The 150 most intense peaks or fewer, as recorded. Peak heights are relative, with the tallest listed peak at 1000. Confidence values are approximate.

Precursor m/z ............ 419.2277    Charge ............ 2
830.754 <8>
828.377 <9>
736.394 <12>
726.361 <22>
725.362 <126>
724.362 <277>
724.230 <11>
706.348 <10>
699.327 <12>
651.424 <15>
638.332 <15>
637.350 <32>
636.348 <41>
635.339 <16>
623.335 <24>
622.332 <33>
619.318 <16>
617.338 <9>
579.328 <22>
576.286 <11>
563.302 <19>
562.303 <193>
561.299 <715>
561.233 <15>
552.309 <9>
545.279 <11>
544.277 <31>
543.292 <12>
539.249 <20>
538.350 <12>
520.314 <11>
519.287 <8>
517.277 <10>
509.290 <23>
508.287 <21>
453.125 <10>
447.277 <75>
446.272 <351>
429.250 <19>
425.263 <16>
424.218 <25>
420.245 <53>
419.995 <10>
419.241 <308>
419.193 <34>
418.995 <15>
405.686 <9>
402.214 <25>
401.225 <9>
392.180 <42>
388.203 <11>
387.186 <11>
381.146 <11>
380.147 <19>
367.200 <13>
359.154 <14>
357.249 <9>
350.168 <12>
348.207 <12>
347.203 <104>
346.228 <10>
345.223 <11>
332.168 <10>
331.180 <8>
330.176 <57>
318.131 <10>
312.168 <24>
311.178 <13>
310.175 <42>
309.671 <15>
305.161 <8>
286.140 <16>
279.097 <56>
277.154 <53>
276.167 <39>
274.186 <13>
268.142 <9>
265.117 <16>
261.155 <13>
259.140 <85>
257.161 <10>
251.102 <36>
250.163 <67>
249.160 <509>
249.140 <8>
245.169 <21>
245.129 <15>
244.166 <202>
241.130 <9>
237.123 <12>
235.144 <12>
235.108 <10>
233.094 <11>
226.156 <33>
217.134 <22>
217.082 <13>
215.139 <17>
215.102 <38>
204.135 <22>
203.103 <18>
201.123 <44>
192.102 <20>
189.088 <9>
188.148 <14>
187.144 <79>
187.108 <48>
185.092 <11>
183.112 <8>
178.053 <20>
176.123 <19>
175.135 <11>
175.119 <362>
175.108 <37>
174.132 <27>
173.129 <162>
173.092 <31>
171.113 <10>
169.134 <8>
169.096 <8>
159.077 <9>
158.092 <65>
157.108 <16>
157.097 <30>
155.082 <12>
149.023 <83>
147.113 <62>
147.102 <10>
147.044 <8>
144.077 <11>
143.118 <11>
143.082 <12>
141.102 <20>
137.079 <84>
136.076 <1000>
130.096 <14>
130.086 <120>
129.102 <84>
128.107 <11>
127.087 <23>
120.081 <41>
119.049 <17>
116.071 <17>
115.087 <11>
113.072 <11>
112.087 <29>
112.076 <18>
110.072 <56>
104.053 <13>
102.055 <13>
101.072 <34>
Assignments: y1 175.119, y2 276.167, y3 347.203, y4 446.272, y5 561.299, y6 724.362, b2 277.154, b3 392.180, y1-H2O 157.108, y1-NH3 158.092, y3-NH3 330.176, y4-NH3 429.250, y5-H2O 543.292, y6-H2O 706.348, b2-H2O 259.140, b5-H2O 544.277, a2 249.160, internal VA-CO 143.118, internal AT-H2O 155.082, internal VA 171.113, internal AT 173.092, internal DV-CO 187.108, internal DV 215.102, internal YD-CO 251.102, internal YD 279.097, internal DVA 286.140, internal DVAT 387.186, imm(R-NH3) 112.087, imm(Y) 136.076, imm(Y) isotope 137.079, y1 isotope 176.123, a2 isotope 250.163, y3-NH3 isotope 331.180, y3 isotope 348.207, y4 isotope 447.277, b5-H2O isotope 545.279, y5 isotope 562.303, y5 2nd isotope 563.302, y6 isotope 725.362, y6 2nd isotope 726.361
Interpretation: LYDVATR 0.99
Molecular formula: C37H60N10O12
Precursor mass error: +1.9 ppm
Share of listed intensity explained: 62%
Bond coverage: 6 of 6
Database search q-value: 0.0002
Measured neutral mass: 836.441 Da
Order not shown by the fragments: none

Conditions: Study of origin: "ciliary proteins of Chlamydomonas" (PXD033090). The sample was obtained from Chlamydomonas reinhardtii. Sample details: strain: 21gr (CC-1690, mt+); genotype: wild type; material: cilia. Proteolysis was carried out with trypsin. Recorded with HCD fragmentation (instrument: Q Exactive HF).